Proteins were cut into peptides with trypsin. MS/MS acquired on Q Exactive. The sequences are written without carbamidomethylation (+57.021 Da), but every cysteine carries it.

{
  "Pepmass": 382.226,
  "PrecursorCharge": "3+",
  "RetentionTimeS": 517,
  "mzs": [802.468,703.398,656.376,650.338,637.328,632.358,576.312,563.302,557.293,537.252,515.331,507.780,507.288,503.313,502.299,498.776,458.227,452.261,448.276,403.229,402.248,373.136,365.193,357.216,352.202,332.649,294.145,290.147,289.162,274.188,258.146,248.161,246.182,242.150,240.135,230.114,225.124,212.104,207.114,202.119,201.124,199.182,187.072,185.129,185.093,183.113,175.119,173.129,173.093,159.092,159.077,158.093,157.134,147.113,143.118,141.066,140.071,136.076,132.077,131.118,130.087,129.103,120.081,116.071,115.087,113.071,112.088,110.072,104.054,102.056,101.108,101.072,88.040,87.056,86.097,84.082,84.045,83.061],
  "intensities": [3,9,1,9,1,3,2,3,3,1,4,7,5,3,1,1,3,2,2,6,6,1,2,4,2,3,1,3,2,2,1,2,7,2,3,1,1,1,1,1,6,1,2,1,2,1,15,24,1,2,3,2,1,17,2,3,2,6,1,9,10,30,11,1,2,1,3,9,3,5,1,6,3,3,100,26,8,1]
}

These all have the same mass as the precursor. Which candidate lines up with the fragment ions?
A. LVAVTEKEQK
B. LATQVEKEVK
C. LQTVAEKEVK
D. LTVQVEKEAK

C, i.e. LQTVAEKEVK. The b and y ions that match come to 1 for A, 5 for B, 9 for C and 3 for D.

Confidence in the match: 99%
Ion assignments: imm(E-H2O) at 84.045; imm(K-NH3) at 84.082; imm(L/I) at 86.097; imm(Q) at 101.072; imm(K) at 101.108; imm(E) at 102.056; y_1-H2O+ at 129.103; y_1-NH3+ at 130.087; y_1+ at 147.113; b_2-NH3+ at 225.124; b_2+ at 242.150; y_2+ at 246.182; y_6++ at 352.202; y_3-H2O+ at 357.216; y_8++ at 452.261; AEKE internal at 458.227; y_4+ at 503.313; y_9-H2O++ at 507.288; y_9-NH3++ at 507.780; y_5+ at 632.358; y_6+ at 703.398; y_7+ at 802.468